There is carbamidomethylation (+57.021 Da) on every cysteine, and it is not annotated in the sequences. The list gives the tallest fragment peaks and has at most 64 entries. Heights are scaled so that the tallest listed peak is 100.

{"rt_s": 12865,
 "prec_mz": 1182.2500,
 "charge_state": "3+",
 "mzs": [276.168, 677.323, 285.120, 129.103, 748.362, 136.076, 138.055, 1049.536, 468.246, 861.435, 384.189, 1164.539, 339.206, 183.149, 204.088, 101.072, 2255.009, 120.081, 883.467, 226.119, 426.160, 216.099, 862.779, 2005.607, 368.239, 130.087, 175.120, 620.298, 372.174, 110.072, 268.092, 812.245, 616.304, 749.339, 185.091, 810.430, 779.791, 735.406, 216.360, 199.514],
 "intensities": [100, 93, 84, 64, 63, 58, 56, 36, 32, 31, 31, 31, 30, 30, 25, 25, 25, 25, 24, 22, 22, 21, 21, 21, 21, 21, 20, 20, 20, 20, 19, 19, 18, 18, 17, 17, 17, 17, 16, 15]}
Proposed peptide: SQSVPASTGLGWGSGLVAPLQ[Deamidated]EGSIDSTLAGTQDTR
Confidence: 0.75
Lower-ranked matches: SQSVPASTGLGWGSGLVAPLQEGSIDSTLAGTQDTR via the M+1 peak [0.15]
Either deamidation, or the instrument picked a heavier isotope.
Measured neutral mass: 3543.728 Da
Matched peaks for the first candidate: imm. Q = 101.07, y1 = 175.12, b2 = 216.10, y2 = 276.17, b3-H2O = 285.12, b4-H2O = 384.19, y5 = 620.30, y6 = 677.32, y7 = 748.36, y10 = 1049.54

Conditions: Source species: Homo sapiens. Sample details: material: peripheral blood mononuclear cells; treatment: inflammatory stimulation; extract: cytoplasmic protein fraction; method: Q Exactive, shotgun LC-MS/MS. Digest: trypsin. Fragmentation by HCD.